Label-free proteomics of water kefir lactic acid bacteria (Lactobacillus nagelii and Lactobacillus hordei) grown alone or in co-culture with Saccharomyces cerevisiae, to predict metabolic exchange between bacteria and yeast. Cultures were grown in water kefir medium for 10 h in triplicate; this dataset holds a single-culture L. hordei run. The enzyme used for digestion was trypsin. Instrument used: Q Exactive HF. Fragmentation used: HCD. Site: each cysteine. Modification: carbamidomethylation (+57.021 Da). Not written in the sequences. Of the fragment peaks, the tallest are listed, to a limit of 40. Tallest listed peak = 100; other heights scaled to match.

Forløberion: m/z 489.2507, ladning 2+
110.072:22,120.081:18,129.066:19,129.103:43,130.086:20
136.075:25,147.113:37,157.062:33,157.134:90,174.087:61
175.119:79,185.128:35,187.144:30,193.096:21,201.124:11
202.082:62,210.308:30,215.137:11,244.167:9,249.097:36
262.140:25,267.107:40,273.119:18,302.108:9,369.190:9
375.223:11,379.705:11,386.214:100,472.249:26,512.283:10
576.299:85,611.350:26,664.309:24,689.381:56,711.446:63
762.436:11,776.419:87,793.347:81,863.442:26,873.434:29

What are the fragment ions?
147.113: y1 +K
262.140: y2 +D
375.223: y3 +L
576.299: y5 +SN
689.381: y6 +L
776.419: y7 +S
863.442: y8 +S
202.082: b2 +NS
129.103: y1-H2O
130.086: y1-NH3
379.705: y7-H2O²⁺
174.087: a2

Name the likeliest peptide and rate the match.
{"NSSLSNLDK": "confident"}

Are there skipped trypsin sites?
No missed cleavages.